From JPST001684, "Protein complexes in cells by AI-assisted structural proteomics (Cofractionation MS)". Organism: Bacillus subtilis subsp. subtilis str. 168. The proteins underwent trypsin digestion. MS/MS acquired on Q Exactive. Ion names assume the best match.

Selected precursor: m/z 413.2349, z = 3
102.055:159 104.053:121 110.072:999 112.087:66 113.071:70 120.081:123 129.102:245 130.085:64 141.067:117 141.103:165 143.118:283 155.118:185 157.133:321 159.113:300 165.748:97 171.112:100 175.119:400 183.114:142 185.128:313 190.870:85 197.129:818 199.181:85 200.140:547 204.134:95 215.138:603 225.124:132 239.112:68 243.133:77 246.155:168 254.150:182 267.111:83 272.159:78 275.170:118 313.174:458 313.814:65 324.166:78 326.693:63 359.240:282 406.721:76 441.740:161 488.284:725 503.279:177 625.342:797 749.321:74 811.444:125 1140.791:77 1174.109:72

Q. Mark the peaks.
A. 175.119 y1+ +R, 246.155 y2+ +A, 359.240 y3+ +I, 488.284 y4+ +E, 625.342 y5+ +H, 313.174 y5++, 811.444 y7+ +SV, 441.740 y8++ +A, 243.133 b2+ +EL, 225.124 b2-H2O+, 102.055 a1+, 215.138 a2+, 157.133 LA-CO internal, 185.128 LA internal, 239.112 HE-CO internal, 254.150 LAS-H2O internal, 267.111 HE internal, 272.159 LAS internal, 324.166 SVH internal, 110.072 Imm-H, 112.087 Imm-R-NH3

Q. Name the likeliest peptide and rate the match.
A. ELLASVHEIAR
Probability correct: 99%
Alternative assignments: none close